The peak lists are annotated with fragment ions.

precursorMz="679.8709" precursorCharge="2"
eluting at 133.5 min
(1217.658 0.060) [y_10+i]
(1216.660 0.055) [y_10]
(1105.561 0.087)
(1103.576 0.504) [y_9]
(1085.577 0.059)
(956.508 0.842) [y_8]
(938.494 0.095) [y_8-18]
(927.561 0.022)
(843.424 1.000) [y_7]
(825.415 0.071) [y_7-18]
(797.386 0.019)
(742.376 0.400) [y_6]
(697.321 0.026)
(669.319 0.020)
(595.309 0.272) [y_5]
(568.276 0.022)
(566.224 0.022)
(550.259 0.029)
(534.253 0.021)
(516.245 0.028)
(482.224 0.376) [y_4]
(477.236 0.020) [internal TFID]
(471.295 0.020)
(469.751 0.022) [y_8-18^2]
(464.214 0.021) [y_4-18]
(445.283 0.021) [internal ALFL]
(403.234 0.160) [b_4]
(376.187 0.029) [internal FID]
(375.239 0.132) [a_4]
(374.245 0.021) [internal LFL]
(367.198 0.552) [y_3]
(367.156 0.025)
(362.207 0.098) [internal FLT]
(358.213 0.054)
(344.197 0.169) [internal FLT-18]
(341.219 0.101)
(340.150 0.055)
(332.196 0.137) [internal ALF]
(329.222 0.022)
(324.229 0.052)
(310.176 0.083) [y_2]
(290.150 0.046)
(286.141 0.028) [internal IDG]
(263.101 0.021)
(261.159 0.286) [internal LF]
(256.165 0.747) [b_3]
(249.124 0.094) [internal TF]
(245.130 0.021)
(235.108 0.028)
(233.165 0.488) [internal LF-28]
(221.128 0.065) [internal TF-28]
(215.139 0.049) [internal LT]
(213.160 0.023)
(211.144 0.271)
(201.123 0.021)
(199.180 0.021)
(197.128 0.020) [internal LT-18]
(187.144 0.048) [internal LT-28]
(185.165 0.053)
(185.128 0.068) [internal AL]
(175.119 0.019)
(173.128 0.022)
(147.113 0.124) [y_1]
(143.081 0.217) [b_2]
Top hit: AALFLTFIDGYK, probability 99%
Theoretical neutral mass: 1357.7282 Da; Mass error: -0.7 ppm; Explained intensity: 86%; Bond coverage: 10 of 11; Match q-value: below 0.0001; Precursor neutral mass: 1357.727 Da; Stretches of unproven order: none

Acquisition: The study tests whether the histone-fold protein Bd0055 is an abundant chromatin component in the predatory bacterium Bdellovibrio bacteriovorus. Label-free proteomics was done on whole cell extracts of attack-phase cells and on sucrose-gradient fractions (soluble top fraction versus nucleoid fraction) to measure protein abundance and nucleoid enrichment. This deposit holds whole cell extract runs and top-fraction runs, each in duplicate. Conditions of this sample: organism: Bdellovibrio bacteriovorus; material: cells; extract: whole cell extract; method: Q Exactive, HCD, 120 min gradient. The proteins had been digested by trypsin. Note that fragmentation was by HCD.